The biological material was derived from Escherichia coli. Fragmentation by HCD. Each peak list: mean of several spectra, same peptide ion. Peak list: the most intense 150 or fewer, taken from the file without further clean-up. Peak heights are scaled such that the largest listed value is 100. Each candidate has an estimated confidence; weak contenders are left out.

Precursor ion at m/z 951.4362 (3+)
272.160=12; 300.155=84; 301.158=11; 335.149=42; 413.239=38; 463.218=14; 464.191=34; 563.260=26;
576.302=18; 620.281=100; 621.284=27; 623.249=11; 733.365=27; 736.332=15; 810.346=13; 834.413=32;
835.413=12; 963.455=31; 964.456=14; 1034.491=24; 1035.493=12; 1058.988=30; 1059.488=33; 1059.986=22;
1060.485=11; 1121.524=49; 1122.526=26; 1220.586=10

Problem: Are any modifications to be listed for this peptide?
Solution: The answer is yes: carbamidomethylation on C6 and carbamidomethylation on C24.

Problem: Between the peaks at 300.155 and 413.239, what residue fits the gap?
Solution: The residue matching the gap of 113.084 is leucine or isoleucine (L/I), residue mass 113.084.

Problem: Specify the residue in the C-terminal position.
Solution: That is arginine (R).

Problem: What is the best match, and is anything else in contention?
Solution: DAILYC[Carbamidomethyl]PPTYGMYSVSAETIGVEC[Carbamidomethyl]R
Match confidence: confident

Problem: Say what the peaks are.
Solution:
272.160	a(3)
300.155	b(3)
301.158	b(3) 13C
335.149	y(2)
413.239	b(4)
464.191	y(3)
563.260	y(4)
576.302	b(5)
620.281	y(5)
621.284	y(5) 13C
733.365	y(6)
736.332	b(6)
834.413	y(7)
835.413	y(7) 13C
963.455	y(8)
964.456	y(8) 13C
1034.491	y(9)
1035.493	y(9) 13C
1058.988	y(19)^2
1059.488	y(19)^2 13C
1059.986	y(19)^2 13C2
1060.485	y(19)^2 13C3
1121.524	y(10)
1122.526	y(10) 13C
1220.586	y(11)

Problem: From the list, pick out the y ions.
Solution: y2, y3, y4, y5, y6, y7, y8, y9, y10, y11 and y19.

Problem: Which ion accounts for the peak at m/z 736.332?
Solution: m/z 736.332 is identified as b(6), representing the first 6 residues (DAILYC), charge 1+.